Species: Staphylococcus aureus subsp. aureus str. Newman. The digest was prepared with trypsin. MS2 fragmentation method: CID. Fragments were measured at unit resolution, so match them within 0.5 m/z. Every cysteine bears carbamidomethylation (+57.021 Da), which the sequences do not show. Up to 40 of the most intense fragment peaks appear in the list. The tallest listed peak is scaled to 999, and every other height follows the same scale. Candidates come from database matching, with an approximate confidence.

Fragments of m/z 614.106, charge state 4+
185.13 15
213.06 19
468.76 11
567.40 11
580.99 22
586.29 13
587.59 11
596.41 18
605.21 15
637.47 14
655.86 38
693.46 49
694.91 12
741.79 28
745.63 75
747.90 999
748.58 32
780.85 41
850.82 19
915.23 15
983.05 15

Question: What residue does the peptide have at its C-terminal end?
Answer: K, that is, lysine.

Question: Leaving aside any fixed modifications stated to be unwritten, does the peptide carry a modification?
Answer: Yes, it has a heavy SILAC label on K5 and a heavy SILAC label on K21.

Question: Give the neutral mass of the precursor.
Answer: Take the m/z, subtract 1.00728, multiply what remains by 4, and you get 2452.395 Da.

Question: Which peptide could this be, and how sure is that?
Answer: LVYIK[Label:13C(6)15N(2)]EPITDLSLENIQAHLK[Label:13C(6)15N(2)]
Probability: 99%

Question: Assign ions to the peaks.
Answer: 580.99 y10++, 655.86 y17+++, 693.46 y18+++, 745.63 y13++, 747.90 b13++ or y19+++, 780.85 y20+++

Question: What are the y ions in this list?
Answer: y10, y13, y17, y18 and y20.